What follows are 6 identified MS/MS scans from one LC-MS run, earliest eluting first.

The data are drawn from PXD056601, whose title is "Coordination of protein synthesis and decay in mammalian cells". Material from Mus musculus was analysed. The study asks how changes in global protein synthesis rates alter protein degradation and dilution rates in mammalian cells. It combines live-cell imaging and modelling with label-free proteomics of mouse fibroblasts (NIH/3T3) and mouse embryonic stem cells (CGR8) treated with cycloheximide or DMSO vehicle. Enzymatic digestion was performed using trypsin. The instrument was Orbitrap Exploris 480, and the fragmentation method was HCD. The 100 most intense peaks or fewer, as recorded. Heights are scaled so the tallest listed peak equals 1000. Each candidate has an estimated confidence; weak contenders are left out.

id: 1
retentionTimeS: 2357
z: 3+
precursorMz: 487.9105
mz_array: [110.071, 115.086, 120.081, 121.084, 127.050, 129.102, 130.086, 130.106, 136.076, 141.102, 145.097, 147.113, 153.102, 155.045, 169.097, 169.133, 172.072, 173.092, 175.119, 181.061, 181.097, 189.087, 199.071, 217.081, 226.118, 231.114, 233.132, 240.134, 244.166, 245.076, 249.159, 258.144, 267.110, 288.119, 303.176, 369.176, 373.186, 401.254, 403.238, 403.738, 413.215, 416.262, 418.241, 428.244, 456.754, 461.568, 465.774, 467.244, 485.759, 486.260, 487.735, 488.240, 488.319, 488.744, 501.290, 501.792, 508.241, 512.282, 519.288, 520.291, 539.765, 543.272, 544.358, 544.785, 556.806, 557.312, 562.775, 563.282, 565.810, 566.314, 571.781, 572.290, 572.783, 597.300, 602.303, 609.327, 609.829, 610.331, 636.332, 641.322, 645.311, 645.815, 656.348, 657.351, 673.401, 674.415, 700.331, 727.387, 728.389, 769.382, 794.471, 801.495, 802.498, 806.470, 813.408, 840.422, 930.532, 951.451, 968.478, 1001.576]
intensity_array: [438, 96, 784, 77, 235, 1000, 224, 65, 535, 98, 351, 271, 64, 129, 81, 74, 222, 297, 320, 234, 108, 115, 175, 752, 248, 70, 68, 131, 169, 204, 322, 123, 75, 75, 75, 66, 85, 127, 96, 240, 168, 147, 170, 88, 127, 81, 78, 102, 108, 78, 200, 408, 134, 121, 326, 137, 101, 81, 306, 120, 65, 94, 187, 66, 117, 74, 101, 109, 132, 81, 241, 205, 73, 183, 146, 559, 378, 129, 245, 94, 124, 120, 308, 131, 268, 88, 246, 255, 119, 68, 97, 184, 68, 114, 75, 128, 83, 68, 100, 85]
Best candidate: DESEAEKEKLQR
Certainty: high
Mass error: -0.7 ppm | Share of listed intensity explained: 25%
Fragment annotation: 175.119 [y1+]; 217.081 [a2+]; 245.076 [b2+]; 288.119 [internal SEA]; 303.176 [y2+]; 401.254 [y6++]; 416.262 [y3+]; 465.774 [y7++]; 501.290 [y8++]; 501.792 [y8++ isotope]; 544.358 [y4+]; 556.806 [y9-H2O++]; 557.312 [y9-H2O++ isotope]; 565.810 [y9++]; 566.314 [y9++ isotope]; 609.327 [y10++]; 609.829 [y10++ isotope]; 610.331 [y10++ 2nd isotope]; 673.401 [y5+]; 801.495 [y6+]; 802.498 [y6+ isotope]; 930.532 [y7+]; 1001.576 [y8+]
Looks chimeric with: GNFGDDKAHTGSVR [z=3] - 172.072 [b2+]; 418.241 [y4+]; 519.288 [y5+]; 656.348 [y6+]; 727.387 [y7+]

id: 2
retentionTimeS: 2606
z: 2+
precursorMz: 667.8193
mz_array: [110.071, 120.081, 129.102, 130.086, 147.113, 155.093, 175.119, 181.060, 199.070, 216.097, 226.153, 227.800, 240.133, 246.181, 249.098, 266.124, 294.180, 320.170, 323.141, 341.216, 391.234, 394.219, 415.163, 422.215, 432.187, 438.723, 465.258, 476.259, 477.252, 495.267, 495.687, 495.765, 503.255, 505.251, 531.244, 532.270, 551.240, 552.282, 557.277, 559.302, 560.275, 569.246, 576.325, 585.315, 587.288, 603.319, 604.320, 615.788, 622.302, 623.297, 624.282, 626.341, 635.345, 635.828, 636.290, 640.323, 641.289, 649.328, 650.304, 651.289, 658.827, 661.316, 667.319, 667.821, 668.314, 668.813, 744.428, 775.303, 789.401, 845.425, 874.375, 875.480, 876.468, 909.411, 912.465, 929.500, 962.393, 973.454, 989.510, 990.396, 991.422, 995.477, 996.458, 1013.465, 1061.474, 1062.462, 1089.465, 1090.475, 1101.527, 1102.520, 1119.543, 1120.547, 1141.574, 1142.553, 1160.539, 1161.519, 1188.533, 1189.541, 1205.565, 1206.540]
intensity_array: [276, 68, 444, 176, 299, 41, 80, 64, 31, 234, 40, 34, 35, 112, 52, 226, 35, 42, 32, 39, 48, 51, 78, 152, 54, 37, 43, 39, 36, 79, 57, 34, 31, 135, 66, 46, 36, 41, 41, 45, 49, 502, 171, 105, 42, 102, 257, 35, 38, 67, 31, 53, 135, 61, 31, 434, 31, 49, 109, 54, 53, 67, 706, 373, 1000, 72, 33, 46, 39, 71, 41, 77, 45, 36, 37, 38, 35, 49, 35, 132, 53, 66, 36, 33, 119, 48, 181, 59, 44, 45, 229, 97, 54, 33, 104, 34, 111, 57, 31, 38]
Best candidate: SQEDMNREVVK
Certainty: high
Mass error: -4.2 ppm | Share of listed intensity explained: 29%
Fragment annotation: 129.102 [y1-H2O+]; 130.086 [y1-NH3+]; 147.113 [y1+]; 199.070 [b2-NH3+]; 216.097 [b2+]; 246.181 [y2+]; 560.275 [y9++]; 615.788 [y10-NH3++]; 667.821 [precursor++]; 744.428 [y6+]; 875.480 [y7+]; 962.393 [a8+]; 990.396 [b8+]; 1089.465 [b9+]; 1090.475 [b9+ isotope]; 1101.527 [y9-H2O+]; 1102.520 [y9-NH3+]; 1119.543 [y9+]; 1120.547 [y9+ isotope]; 1160.539 [a10+]; 1188.533 [b10+]; 1189.541 [b10+ isotope]

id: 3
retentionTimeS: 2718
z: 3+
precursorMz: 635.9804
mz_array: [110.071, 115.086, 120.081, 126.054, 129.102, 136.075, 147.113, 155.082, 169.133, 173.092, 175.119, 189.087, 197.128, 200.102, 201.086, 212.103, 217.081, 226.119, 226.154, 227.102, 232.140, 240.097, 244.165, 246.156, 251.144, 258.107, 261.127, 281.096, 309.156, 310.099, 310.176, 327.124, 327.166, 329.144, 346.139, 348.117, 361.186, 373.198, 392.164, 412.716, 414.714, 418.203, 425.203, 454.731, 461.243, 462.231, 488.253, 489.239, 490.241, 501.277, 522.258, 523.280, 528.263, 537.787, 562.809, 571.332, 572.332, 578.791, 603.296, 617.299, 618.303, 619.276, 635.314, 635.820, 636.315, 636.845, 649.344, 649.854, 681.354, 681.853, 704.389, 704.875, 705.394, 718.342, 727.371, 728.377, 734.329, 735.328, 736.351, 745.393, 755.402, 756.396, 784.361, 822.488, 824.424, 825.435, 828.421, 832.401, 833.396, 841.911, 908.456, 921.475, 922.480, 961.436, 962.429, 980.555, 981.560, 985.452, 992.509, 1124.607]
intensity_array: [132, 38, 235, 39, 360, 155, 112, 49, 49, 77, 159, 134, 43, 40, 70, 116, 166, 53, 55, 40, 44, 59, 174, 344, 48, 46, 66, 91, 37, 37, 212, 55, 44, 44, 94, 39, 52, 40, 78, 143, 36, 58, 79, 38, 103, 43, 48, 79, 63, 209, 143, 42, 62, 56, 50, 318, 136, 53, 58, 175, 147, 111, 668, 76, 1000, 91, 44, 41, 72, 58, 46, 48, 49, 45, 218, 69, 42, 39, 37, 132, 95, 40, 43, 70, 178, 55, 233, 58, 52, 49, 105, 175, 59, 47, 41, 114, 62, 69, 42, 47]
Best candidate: AEQEQEAKAPPPEPGATR
Certainty: fairly high
Mass error: -1.8 ppm | Share of listed intensity explained: 17%
Fragment annotation: 173.092 [a2+]; 175.119 [y1+]; 201.086 [b2+]; 251.144 [y5++]; 329.144 [b3+]; 412.716 [y8++]; 461.243 [y9++]; 488.253 [y10-NH3++]; 501.277 [y5+]; 727.371 [y7+]; 728.377 [y7+ isotope]; 824.424 [y8+]; 825.435 [y8+ isotope]; 921.475 [y9+]; 922.480 [y9+ isotope]; 985.452 [b9+]; 992.509 [y10+]

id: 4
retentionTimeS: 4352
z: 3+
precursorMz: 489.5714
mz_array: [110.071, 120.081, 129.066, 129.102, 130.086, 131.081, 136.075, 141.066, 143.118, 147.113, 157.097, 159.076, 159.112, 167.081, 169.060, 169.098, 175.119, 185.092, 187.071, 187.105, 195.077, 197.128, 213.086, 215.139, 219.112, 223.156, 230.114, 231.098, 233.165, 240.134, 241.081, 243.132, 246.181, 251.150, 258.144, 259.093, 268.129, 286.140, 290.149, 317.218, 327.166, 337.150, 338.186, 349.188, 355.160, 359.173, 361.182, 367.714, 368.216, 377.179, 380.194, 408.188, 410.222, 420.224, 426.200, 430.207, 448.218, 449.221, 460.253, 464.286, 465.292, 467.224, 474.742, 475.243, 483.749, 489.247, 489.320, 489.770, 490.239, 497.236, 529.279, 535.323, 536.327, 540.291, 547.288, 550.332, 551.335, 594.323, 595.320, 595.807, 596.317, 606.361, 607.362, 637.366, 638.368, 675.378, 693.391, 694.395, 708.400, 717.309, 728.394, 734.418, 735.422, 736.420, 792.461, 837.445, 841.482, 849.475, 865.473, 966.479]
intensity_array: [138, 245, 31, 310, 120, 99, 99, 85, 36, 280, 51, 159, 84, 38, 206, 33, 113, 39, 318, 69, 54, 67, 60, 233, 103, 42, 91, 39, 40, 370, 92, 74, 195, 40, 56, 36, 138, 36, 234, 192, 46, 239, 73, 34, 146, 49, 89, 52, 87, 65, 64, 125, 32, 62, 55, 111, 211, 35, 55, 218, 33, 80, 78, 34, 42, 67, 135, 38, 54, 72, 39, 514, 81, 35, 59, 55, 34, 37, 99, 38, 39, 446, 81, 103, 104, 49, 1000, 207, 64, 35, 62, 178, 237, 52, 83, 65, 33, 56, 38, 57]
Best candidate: EEELEELKEYR
Certainty: fairly high
Mass error: -0.9 ppm | Share of listed intensity explained: 10%
Fragment annotation: 136.075 [imm Y]; 175.119 [y1+]; 231.098 [a2+]; 241.081 [b2-H2O+]; 259.093 [b2+]; 338.186 [y2+]; 410.222 [y6-H2O++]; 467.224 [y3+]; 474.742 [y7-H2O++]; 475.243 [y7-H2O++ isotope]; 483.749 [y7++]; 540.291 [y8++]; 595.320 [y4+]; 595.807 [y9-H2O++]; 708.400 [y5+]; 837.445 [y6+]; 966.479 [y7+]
Looks chimeric with: EGVSAAFAVK [z=2] - 147.113 [y1+]; 187.071 [b2+]; 246.181 [y2+]; 286.140 [b3+]; 317.218 [y3+]; 464.286 [y4+]; 535.323 [y5+]; 606.361 [y6+]; 693.391 [y7+]; 792.461 [y8+]

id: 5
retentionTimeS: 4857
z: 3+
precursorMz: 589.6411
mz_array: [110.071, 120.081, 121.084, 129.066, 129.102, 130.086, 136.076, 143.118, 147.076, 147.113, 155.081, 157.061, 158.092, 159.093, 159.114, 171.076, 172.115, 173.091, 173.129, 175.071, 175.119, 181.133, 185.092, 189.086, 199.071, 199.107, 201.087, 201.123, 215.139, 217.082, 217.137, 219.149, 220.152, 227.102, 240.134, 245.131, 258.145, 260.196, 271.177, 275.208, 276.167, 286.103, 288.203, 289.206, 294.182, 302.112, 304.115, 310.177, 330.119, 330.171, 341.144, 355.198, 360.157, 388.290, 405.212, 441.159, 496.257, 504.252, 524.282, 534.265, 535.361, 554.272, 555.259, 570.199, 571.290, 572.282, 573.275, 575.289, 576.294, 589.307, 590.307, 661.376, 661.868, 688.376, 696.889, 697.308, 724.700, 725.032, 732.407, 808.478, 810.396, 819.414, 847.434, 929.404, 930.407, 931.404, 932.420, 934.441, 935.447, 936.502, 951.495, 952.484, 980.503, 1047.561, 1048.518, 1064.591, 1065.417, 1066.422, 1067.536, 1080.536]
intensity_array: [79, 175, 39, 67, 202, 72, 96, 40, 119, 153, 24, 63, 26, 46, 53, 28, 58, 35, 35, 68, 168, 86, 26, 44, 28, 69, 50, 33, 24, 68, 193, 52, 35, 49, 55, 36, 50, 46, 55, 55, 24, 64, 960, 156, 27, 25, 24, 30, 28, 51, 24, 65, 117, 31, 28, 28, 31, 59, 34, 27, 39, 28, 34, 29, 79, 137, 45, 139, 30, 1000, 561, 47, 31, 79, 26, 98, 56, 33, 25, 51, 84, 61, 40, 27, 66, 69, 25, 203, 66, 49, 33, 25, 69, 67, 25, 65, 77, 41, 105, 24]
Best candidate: SSEAASGIQQC(+57.02)LFLKK
Certainty: high
Mass error: -1.0 ppm | Share of listed intensity explained: 18%
Fragment annotation: 120.081 [imm F]; 121.084 [imm F isotope]; 129.102 [y1-H2O+]; 130.086 [y1-NH3+]; 147.076 [a2+]; 147.113 [y1+]; 157.061 [b2-H2O+]; 175.071 [b2+]; 275.208 [y2+]; 286.103 [b3-H2O+]; 304.115 [b3+]; 388.290 [y3+]; 524.282 [y8-NH3++]; 535.361 [y4+]; 661.376 [y11++]; 688.376 [y12-NH3++]; 696.889 [y12++]; 732.407 [y13++]; 808.478 [y6+]; 1047.561 [y8-NH3+]; 1064.591 [y8+]
Looks chimeric with: MIDMLAANSGR [z=2] - 175.119 [y1+]; 245.131 [b2+]; 360.157 [b3+]; 504.252 [y5+]; 575.289 [y6+]; 819.414 [y8+]; 934.441 [y9+]

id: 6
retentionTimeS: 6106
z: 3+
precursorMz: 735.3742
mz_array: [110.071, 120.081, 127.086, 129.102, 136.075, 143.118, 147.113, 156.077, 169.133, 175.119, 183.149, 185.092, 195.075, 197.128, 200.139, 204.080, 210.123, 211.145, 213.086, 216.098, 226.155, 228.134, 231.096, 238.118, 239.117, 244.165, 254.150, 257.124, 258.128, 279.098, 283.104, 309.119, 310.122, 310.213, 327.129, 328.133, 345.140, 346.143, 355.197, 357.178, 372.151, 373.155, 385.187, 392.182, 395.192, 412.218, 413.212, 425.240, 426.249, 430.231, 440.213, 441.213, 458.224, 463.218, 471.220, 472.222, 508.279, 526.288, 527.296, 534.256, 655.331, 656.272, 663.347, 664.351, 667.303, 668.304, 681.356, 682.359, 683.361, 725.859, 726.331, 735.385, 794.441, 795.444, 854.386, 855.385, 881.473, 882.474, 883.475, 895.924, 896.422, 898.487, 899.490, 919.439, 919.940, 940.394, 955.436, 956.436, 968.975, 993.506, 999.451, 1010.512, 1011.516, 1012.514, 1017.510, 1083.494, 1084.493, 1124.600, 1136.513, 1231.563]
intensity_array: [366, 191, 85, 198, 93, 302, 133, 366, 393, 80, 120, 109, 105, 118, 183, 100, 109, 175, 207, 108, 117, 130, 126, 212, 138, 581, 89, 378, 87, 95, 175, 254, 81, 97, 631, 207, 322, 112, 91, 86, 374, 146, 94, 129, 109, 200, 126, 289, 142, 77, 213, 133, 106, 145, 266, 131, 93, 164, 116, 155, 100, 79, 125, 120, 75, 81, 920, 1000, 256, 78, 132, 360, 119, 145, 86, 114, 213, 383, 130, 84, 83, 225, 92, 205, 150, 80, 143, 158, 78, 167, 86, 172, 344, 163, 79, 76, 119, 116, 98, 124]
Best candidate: GLPVGMQMHAFHPIDSLEPK
Certainty: fairly high
Mass error: +4.1 ppm | Share of listed intensity explained: 16%
Fragment annotation: 110.071 [imm H]; 120.081 [imm F]; 129.102 [y1-H2O+]; 143.118 [a2+]; 147.113 [y1+]; 226.155 [y2-H2O+]; 244.165 [y2+]; 355.197 [y3-H2O+]; 898.487 [y8+]; 899.490 [y8+ isotope]; 919.439 [y16++]; 919.940 [y16++ isotope]; 968.975 [y17++]; 1017.510 [y18++]